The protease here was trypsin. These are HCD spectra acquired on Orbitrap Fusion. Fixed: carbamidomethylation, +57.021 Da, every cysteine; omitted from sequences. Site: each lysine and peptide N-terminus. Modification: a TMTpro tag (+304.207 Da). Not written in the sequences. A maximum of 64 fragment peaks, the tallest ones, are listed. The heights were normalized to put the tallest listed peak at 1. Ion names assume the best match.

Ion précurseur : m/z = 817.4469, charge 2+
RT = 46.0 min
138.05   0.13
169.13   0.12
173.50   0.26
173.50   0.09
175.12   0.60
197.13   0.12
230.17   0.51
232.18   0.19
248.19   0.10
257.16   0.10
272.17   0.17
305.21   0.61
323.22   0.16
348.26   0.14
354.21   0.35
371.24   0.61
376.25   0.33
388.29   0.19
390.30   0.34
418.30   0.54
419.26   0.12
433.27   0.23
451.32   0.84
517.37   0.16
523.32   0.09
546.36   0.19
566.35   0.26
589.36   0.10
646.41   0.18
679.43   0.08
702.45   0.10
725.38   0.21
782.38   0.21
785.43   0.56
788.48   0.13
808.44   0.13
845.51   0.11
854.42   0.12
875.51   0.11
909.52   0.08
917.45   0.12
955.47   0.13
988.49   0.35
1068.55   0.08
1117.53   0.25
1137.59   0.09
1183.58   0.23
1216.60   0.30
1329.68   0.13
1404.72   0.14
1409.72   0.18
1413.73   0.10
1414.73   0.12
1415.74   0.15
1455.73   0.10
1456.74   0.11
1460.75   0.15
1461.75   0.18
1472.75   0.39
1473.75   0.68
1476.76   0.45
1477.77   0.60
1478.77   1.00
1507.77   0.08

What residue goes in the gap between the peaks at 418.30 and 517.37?
That is a gap of 99.07, so it matches valine (V) (residue mass 99.07).

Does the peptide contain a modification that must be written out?
No.

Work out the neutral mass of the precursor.
Neutral mass: 1632.879 Da; formula: (m/z − 1.00728) × 2.

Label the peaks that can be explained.
mz,ion
175.12,y_1
257.16,y_2-NH3
305.21,tag ion
354.21,y_3-NH3
371.24,y_3
390.30,a_1
418.30,b_1
517.37,b_2
646.41,b_3
808.44,precursor-H2O(2+)
875.51,b_6
917.45,y_8
988.49,y_9
1117.53,y_10
1216.60,y_11

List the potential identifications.
LVEASAMQEPVR (98%)

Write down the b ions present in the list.
b1, b2, b3 and b6.

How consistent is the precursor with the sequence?
The mass error is -2.3 ppm, as the calculated m/z is 817.4488.